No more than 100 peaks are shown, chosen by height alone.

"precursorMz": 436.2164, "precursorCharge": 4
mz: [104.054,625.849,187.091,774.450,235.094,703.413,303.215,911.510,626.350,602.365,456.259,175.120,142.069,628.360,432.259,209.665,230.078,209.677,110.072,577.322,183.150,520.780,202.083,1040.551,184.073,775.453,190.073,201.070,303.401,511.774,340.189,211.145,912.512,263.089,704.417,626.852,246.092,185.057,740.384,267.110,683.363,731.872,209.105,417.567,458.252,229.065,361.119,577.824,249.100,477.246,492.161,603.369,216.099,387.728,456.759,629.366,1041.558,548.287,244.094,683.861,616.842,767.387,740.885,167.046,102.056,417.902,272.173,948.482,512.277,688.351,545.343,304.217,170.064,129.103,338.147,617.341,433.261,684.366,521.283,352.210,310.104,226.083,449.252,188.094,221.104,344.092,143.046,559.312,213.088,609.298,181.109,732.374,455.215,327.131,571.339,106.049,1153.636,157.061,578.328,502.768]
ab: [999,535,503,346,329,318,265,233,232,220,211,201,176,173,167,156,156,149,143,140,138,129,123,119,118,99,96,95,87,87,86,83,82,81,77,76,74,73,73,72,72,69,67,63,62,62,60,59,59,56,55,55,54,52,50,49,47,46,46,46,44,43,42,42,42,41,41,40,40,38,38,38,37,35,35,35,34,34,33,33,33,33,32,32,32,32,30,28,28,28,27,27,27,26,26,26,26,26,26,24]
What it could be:
1) MMNDPLEHATGIEKR 99%
Mods: none | Molecular formula: C72H120N22O24S2 | Error: +4.5 ppm | Share of listed intensity explained: 74% | Bonds covered: 13 of 14 | Protein's organism: Drosophila melanogaster | Precursor neutral mass: 1740.836 Da | Order not shown by the fragments: none
Matched peaks: 175.120 = y1+; 303.215 = y2+; 432.259 = y3+; 545.343 = y4+; 602.365 = y5+; 703.413 = y6+; 352.210 = y6++; 774.450 = y7+; 387.728 = y7++; 911.510 = y8+; 456.259 = y8++; 1040.551 = y9+; 520.780 = y9++; 1153.636 = y10+; 577.322 = y10++; 625.849 = y11++; 417.567 = y11+++; 683.363 = y12++; 740.384 = y13++; 263.089 = b2+; 492.161 = b4+; 511.774 = y9-H2O++; 616.842 = y11-H2O++; 731.872 = y13-NH3++; 235.094 = a2+; 181.109 = internal-HA-CO; 183.150 = internal-PL-CO; 202.083 = internal-ND-CO; 209.105 = internal-HA; 211.145 = internal-PL; 213.088 = internal-DP; 230.078 = internal-ND; 246.092 = internal-MN; 249.100 = internal-EH-H2O; 267.110 = internal-EH; 327.131 = internal-NDP; 338.147 = internal-EHA; 340.189 = internal-PLE; 361.119 = internal-MND; 455.215 = internal-DPLE; 477.246 = internal-PLEH; 548.287 = internal-PLEHA; 102.056 = E immonium; 104.054 = M immonium; 110.072 = H immonium; 304.217 = y2+ isotope; 417.902 = y11+++ isotope; 433.261 = y3+ isotope; 456.759 = y8++ isotope; 512.277 = y9-H2O++ isotope; 521.283 = y9++ isotope; 577.824 = y10++ isotope; 578.328 = y10++ 2nd isotope; 603.369 = y5+ isotope; 617.341 = y11-H2O++ isotope; 626.350 = y11++ isotope; 626.852 = y11++ 2nd isotope; 683.861 = y12++ isotope; 684.366 = y12++ 2nd isotope; 704.417 = y6+ isotope; 732.374 = y13-NH3++ isotope; 740.885 = y13++ isotope; 775.453 = y7+ isotope; 912.512 = y8+ isotope; 1041.558 = y9+ isotope

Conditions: Taxon: Drosophila melanogaster. Protease: trypsin. Fragmentation method: HCD.